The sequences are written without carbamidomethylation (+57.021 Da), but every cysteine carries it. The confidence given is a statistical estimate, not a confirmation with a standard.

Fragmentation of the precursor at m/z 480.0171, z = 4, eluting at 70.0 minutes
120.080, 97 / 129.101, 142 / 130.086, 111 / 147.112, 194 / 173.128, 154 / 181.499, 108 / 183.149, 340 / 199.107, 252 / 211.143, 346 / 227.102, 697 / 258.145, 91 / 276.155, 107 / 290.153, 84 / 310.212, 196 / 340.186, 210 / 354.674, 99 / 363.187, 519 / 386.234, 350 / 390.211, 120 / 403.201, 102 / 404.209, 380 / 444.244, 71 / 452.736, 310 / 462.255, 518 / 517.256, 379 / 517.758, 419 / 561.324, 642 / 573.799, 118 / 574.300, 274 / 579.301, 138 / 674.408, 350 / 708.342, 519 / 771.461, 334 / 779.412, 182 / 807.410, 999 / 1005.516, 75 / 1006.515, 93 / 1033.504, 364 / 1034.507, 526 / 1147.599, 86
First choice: GHRIDEVPELPLVVSEK
Confidence in the match: very strong
Modifications: none
Chemical formula: C85H141N23O27
Share of listed intensity explained: 87%
Backbone bonds with an ion: 12 of 16
Protein: Ribosomal protein RPL4 (RPL4, S8ESF3)
Protein positions: 173-189
Species: Toxoplasma gondii
Order taken from the database: G1-D5
Peak identities: 147.112 -> y1; 276.155 -> y2; 363.187 -> y3; 462.255 -> y4; 561.324 -> y5; 674.408 -> y6; 771.461 -> y7; 386.234 -> y7^2; 579.301 -> b5; 290.153 -> b5^2; 708.342 -> b6; 354.674 -> b6^2; 807.410 -> b7; 404.209 -> b7^2; 452.736 -> b8^2; 1033.504 -> b9; 517.256 -> b9^2; 573.799 -> b10^2; 129.101 -> y1-18; 130.086 -> y1-17; 258.145 -> y2-18; 444.244 -> y4-18; 779.412 -> a7; 1005.516 -> a9; 183.149 -> LP-28 internal; 199.107 -> PE-28 internal; 211.143 -> LP internal; 227.102 -> PE internal; 310.212 -> PLV internal; 340.186 -> PEL internal; 517.758 -> b9^2 13C; 1006.515 -> a9 13C

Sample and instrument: The specimen is from Toxoplasma gondii ME49. Sample conditions: strain: ME49; extract: in-gel tryptic digest. Digestion: trypsin. Instrument = Orbitrap Eclipse.